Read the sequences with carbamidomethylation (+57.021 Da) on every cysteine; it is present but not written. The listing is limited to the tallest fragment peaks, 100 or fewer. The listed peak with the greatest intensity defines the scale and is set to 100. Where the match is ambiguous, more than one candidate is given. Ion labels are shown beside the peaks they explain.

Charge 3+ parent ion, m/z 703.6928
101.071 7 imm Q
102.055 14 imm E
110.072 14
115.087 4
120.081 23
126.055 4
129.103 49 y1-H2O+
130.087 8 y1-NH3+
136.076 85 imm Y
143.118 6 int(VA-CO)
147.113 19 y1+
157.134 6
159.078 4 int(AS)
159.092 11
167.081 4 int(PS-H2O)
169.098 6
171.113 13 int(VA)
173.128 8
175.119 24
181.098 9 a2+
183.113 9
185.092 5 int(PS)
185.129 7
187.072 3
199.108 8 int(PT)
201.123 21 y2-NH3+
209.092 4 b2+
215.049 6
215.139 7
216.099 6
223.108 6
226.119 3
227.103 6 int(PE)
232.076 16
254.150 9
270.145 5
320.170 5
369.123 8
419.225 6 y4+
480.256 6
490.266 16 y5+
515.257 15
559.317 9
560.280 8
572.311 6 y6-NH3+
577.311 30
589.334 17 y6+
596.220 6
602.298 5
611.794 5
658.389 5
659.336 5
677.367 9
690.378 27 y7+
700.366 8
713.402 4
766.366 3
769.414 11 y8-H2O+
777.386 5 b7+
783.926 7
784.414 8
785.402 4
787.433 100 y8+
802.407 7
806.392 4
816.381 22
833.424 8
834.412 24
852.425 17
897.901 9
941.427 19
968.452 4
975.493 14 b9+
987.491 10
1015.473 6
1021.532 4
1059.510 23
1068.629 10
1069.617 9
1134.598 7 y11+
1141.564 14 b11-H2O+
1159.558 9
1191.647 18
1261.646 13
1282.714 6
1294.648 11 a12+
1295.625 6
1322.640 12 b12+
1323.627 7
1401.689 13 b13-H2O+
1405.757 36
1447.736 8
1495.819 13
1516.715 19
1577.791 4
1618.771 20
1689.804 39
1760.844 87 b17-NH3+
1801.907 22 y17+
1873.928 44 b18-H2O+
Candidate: [-17.0265]-QPVPESRPTPSYPTVASNAK - secure, 99%
Mods: cyclisation to pyroglutamate on the N-terminus; Formula: C93H145N25O31; Calculated monoisotopic mass: 2108.0538 Da; Mass error: +1.3 ppm; Cleavages seen: 10 of 19; Protein match: AN1-type domain-containing protein (Tb10.389.0540, Q388U9); Protein's organism: Trypanosoma brucei; Residues the ladder does not order: Q1-P2, P4-R7, P8-T9, P10-Y12, S17-A19

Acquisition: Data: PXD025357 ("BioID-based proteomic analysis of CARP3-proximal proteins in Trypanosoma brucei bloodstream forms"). Sample origin: Trypanosoma brucei. Sample conditions: material: cells; time: bloodstream form. Protein digestion was performed with trypsin. Spectra from Q Exactive. Fragment peaks have been charge-reduced to 1+ wherever their charge could be determined.